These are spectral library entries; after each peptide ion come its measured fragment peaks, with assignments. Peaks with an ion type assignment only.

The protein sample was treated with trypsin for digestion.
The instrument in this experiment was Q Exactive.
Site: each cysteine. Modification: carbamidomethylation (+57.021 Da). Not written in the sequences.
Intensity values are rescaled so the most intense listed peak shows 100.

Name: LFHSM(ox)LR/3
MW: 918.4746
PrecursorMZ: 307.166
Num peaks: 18
110.072 79 Imm-H
112.087 2 Imm-R-NH3
120.081 35 Imm-F
158.093 4 y1-NH3
175.119 18 y1
271.177 5 y2-NH3
288.203 8 y2
371.241 7 y3-CH4SO
435.238 2 y3
458.273 100 y4-CH4SO
504.260 3 y4-H2O
522.271 35 y4
595.331 69 y5-CH4SO
641.318 20 y5-H2O
659.322 45 y5
742.399 8 y6-CH4SO
788.390 2 y6-H2O
806.395 4 y6
Estimated confidence: 99%

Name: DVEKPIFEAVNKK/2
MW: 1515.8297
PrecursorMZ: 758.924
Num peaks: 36
129.102 48 y1-H2O
130.086 2 y1-NH3
147.113 3 y1
183.150 3 internal-PI-CO
187.108 21 a2
211.144 3 internal-PI
215.103 15 b2
240.135 34 internal-EK-H2O
243.145 4 internal-NK
258.145 5 internal-EK
275.209 4 y2
344.146 3 b3
348.156 2 internal-FEA
358.213 3 internal-PIF
371.240 2 y3-H2O
389.250 7 y3
487.256 5 internal-PIFE
488.320 4 y4
542.331 1 y5-NH3
558.294 15 internal-PIFEA
559.358 7 y5
651.878 1 y11++
657.361 11 internal-PIFEAV
682.376 1 b6
688.400 4 y6
818.446 2 y7-NH3
835.468 14 y7
948.556 5 y8
958.484 1 b8
1027.593 4 y9-H2O
1028.583 9 y9-NH3
1045.605 100 y9
1128.598 1 b10
1173.702 15 y10
1302.746 2 y11
1516.845 23 p
Estimated confidence: 99%

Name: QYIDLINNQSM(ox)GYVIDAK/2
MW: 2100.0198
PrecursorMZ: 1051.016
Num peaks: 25
101.071 15 a1
129.102 59 y1-H2O
130.086 16 y1-NH3
136.075 49 Imm-Y
147.112 31 y1
201.123 31 y2-NH3
218.150 77 y2
229.118 79 internal-ID
264.134 100 a2
274.117 34 b2-H2O
292.128 68 b2
333.176 87 y3
342.201 10 internal-IDL
387.201 14 b3-H2O
388.184 15 b3-NH3
392.182 14 internal-YID
405.213 23 b3
446.258 23 y4
502.225 57 b4-H2O
503.212 77 b4-NH3
520.238 27 b4
545.327 37 y5
633.325 27 b5
765.410 27 y7
1291.626 18 y12-CH4SO
Estimated confidence: 99%

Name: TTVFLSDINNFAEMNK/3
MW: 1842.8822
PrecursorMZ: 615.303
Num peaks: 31
129.101 31 y1-H2O
130.086 34 y1-NH3
147.113 12 y1
175.108 18 a2
185.092 31 b2-H2O
201.087 12 internal-AE
203.103 19 b2
218.096 15 internal-MN-CO
219.149 18 internal-VF-CO
229.094 8 internal-NN
234.124 10 internal-NF-CO
244.130 10 y2-NH3
246.091 9 internal-MN
247.144 22 internal-VF
261.157 45 y2
262.119 7 internal-NF
284.161 49 b3-H2O
302.172 20 b3
348.156 9 internal-FAE
392.197 38 y3
431.229 7 b4-H2O
449.241 15 b4
463.220 11 internal-FLSD
503.231 17 y4-H2O
521.240 44 y4
592.277 100 y5
739.345 44 y6
764.387 11 b7
853.386 32 y7
950.399 27 y8-NH3
967.435 20 y8
Estimated confidence: 99%

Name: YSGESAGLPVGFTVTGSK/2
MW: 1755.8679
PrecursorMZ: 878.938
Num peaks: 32
120.081 4 Imm-F
129.102 7 y1-H2O
136.076 56 Imm-Y
145.060 10 internal-SG
147.112 5 y1
159.076 7 internal-SA
169.133 14 internal-PV-CO
187.070 7 internal-GE
197.128 13 internal-PV
201.122 4 internal-TV
216.096 8 internal-SAG
223.107 14 a2
233.092 5 b2-H2O
234.143 3 y2
251.102 6 b2
254.149 8 internal-PVG
256.091 6 internal-SGE-H2O
268.165 7 internal-GLP
274.102 13 internal-SGE
288.134 5 internal-GFT-H2O
290.113 6 b3-H2O
291.168 6 y3
306.143 3 internal-GFT
392.213 25 y4
401.218 9 internal-PVGF
491.282 5 y5
502.267 7 internal-PVGFT
592.328 10 y6
796.413 22 y8
974.529 6 y10-H2O
992.538 100 y10
1162.630 7 y12
Estimated confidence: 99%